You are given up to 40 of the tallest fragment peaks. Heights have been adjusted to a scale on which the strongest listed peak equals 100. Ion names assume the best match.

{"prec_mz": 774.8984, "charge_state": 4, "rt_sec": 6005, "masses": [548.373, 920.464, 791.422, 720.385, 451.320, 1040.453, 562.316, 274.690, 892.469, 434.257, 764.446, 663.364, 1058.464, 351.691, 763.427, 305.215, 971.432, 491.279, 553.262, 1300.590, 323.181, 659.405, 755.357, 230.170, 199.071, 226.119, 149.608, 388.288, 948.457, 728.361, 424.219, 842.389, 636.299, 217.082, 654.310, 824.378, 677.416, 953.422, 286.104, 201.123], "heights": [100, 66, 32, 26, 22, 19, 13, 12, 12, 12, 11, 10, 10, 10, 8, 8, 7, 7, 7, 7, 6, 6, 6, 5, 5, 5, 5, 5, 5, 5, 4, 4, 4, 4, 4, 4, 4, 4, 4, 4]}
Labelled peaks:
451.320	y1 +K(+304.21)
548.373	y2 +P
274.690	y2^2
677.416	y3 +E
764.446	y4 +S
434.257	b1 +(+304.21)-E
491.279	b2 +G
562.316	b3 +A
663.364	b4 +T
720.385	b5 +G
791.422	b6 +A
920.464	b7 +E
659.405	y3-H2O
763.427	a6
892.469	a7
199.071	int SE-H2O
201.123	int SL
217.082	int SE
226.119	int PQ
424.219	int PPQT
553.262	int PPQTE
654.310	int PPQTET
305.215	intact tag
Proposed peptide: (+304.21)-EGATGAEPPQTETTSESLELSEPK(+304.21), 0.90
Modifications: a TMTpro tag on the N-terminus and a TMTpro tag on K24 | Formula: C119[13C]14H216N28[15N]4O51 | Monoisotopic mass: 3095.5643 Da | Mass error: +0.1 ppm | Explained intensity: 78% | Species: Mus musculus | Neutral mass: 3095.564 Da

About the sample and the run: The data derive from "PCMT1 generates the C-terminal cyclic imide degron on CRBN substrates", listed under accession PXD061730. The study covers Homo sapiens and Mus musculus. Experimental condition: run type: fraction series; material: hippocampus; tmt channels: wild type and Crbn knockout mice (4 each); fraction: 4. The digestion used trypsin. These are HCD spectra acquired on Orbitrap Eclipse.